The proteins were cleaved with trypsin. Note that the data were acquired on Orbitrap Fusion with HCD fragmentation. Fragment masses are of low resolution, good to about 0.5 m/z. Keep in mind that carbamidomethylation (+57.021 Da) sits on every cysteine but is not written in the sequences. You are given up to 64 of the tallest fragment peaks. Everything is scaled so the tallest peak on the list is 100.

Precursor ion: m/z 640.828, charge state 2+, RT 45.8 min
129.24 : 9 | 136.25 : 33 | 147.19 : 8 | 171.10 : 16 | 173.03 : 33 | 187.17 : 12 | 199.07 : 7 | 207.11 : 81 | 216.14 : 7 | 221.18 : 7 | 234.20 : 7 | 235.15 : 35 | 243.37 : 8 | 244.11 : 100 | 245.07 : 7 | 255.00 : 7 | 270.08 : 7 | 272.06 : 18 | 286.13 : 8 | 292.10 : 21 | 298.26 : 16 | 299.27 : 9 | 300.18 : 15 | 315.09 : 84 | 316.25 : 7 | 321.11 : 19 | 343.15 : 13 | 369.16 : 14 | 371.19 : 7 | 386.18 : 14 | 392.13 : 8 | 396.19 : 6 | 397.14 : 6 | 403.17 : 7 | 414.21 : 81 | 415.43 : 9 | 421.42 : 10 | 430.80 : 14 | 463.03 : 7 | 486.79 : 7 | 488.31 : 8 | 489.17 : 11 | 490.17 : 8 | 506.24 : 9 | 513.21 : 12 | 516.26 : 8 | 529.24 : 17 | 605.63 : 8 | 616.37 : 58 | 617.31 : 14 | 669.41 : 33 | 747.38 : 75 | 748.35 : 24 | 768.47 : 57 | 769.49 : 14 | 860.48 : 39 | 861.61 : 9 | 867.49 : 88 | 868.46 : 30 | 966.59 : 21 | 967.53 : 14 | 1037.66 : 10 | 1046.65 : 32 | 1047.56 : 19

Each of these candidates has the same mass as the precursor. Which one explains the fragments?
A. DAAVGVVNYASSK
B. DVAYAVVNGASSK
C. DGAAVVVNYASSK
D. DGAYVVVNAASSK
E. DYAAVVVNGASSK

C
Matched b and y ion counts: 12 for A, 6 for B, 15 for C, 11 for D and 8 for E.

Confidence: 98%
Fragment assignments: Y immonium 136.25; y1 147.19; b2 173.03; y2 234.20; b3 244.11; b4 315.09; y3 321.11; a5 386.18; y4 392.13; b5-H2O 396.19; b5 414.21; b6 513.21; y6 669.41; y7 768.47; y7 M+1 769.49; y8 867.49; y8 M+1 868.46; y9 966.59; y9 M+1 967.53; y10 1037.66; b11 1047.56